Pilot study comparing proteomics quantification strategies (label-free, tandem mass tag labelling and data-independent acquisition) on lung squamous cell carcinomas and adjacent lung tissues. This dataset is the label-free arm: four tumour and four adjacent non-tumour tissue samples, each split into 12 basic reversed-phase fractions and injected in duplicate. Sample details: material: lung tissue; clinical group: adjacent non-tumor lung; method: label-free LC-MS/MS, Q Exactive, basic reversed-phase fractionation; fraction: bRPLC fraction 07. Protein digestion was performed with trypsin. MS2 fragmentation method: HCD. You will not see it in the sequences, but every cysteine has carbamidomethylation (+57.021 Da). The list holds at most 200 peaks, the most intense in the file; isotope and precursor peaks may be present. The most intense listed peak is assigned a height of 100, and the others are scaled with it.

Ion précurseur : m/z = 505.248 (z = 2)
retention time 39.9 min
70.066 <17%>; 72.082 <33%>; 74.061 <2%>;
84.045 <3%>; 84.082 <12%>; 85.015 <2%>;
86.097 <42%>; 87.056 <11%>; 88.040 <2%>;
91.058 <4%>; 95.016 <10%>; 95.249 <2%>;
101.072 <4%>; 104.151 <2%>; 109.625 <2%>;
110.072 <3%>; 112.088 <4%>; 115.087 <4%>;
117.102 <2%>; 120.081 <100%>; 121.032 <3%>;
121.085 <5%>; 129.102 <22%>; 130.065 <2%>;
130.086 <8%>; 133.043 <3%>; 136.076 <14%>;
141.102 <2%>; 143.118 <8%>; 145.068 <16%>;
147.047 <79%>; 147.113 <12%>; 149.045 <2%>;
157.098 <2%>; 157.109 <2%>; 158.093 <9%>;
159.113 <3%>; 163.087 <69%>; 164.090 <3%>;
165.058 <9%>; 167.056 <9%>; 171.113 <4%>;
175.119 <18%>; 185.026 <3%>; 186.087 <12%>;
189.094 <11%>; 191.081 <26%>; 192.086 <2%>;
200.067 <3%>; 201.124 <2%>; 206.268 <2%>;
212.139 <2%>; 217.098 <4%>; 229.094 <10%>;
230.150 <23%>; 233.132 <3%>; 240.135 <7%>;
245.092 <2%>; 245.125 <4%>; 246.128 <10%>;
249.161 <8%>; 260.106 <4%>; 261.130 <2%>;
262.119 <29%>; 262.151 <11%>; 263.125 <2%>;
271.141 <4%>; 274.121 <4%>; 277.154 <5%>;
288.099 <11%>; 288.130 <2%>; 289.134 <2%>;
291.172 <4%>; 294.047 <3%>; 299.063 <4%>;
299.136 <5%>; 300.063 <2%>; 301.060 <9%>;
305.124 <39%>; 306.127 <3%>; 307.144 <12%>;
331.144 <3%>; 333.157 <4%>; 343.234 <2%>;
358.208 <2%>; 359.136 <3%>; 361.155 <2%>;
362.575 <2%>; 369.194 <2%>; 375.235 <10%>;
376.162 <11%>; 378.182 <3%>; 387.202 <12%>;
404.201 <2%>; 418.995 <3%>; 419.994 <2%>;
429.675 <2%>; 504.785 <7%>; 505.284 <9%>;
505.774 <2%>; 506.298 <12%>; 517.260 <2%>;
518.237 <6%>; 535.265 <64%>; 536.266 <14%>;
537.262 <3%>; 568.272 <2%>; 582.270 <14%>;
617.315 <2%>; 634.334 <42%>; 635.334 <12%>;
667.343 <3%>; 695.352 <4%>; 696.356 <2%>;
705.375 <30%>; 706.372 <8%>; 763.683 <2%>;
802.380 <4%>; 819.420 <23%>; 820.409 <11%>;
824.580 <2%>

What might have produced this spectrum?
  [Carbamyl]-FNAVCLSR | 99%

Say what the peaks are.
- imm(V), 72.082
- imm(L/I), 86.097
- imm(N), 87.056
- imm(R-NH3), 112.088
- imm(F), 120.081
- imm(F) 13C, 121.085
- imm(C(cam)), 133.043
- int AV-CO, 143.118
- y1-H2O, 157.109
- y1-NH3, 158.093
- a1, 163.087
- a1 13C, 164.090
- int AV, 171.113
- y1, 175.119
- int NA, 186.087
- b1, 191.081
- b1 13C, 192.086
- int LS, 201.124
- y2-NH3, 245.125
- int CL-CO, 246.128
- int VC, 260.106
- y2, 262.151
- int CL, 274.121
- b2-NH3, 288.099
- b2, 305.124
- b2 13C, 306.127
- int AVC, 331.144
- y3-NH3, 358.208
- b3-NH3, 359.136
- int CLS, 361.155
- y3, 375.235
- b3, 376.162
- y4-H2O, 517.260
- y4-NH3, 518.237
- y4, 535.265
- y4 13C, 536.266
- y5, 634.334
- y5 13C, 635.334
- y6, 705.375
- y6 13C, 706.372
- y7-NH3, 802.380
- y7, 819.420

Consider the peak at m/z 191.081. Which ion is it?
The ion b1 gives the peak at m/z 191.081; it corresponds to the first residue (F), charge 1+.

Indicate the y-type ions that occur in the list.
y1, y2, y3, y4, y5, y6 and y7.

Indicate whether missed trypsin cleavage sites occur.
No missed cleavages.

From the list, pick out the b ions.
b1, b2 and b3.